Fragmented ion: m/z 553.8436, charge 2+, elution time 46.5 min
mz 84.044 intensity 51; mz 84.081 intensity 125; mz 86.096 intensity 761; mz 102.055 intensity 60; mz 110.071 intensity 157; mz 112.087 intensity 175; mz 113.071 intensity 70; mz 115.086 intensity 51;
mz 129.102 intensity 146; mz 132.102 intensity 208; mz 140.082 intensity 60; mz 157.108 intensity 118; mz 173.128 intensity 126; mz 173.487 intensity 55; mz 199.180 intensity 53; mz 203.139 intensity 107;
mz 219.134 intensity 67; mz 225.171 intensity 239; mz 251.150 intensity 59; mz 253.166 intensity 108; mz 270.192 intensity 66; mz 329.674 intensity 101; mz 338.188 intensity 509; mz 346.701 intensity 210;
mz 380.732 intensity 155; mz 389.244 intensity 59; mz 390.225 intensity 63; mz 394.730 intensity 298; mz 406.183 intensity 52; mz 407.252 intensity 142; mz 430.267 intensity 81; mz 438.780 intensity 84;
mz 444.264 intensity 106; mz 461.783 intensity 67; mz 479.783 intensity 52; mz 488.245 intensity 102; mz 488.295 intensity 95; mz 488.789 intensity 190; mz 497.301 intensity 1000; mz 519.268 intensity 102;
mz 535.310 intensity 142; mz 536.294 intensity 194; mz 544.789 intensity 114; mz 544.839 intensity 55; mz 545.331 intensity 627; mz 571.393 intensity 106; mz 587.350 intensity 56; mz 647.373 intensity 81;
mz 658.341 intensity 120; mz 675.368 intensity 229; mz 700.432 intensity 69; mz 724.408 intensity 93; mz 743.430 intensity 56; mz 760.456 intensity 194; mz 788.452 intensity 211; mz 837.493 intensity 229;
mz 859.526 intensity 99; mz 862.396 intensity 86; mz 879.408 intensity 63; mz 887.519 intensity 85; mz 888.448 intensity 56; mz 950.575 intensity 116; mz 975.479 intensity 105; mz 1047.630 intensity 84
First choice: RLHERLVAI
ID confidence: almost certain
Formula: C49H87N17O12
Explained intensity: 55%
Backbone bonds with an ion: 7 of 8
Protein match: Plectin (PLEC, Q15149)
Position in protein: 613-621
Measured neutral mass: 1105.673 Da
Order not fixed by the main ion series: L6-V7
Marked peaks: [(132.10, "y1"), (203.14, "y2"), (571.39, "y5"), (700.43, "y6"), (837.49, "y7"), (950.58, "y8"), (270.19, "b2"), (407.25, "b3"), (536.29, "b4"), (346.70, "b5^2"), (488.30, "b8^2"), (253.17, "b2-NH3"), (389.24, "b3-H2O"), (390.23, "b3-NH3"), (519.27, "b4-NH3"), (675.37, "b5-NH3"), (338.19, "b5-NH3^2"), (788.45, "b6-NH3"), (394.73, "b6-NH3^2"), (887.52, "b7-NH3"), (444.26, "b7-NH3^2"), (479.78, "b8-NH3^2"), (544.84, "precursor-H2O^2"), (545.33, "precursor-NH3^2"), (251.15, "internal LH"), (84.04, "imm(E-H2O)"), (86.10, "imm(L/I)"), (102.06, "imm(E)"), (110.07, "imm(H)"), (112.09, "imm(R-NH3)")]

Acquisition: The sample material stems from Homo sapiens. Sample conditions: run type: fraction series; strain: SK-N-MC expressing HLA-A*02:01; material: cells; health: Ewing sarcoma; treatment: interferon gamma; dose: 100 IU/mL; time: 24 h; extract: HLA class I peptides (bb7.2 immunoprecipitation); fraction: 10. Digestion enzyme: none used. Spectra were recorded on Orbitrap Fusion using HCD fragmentation.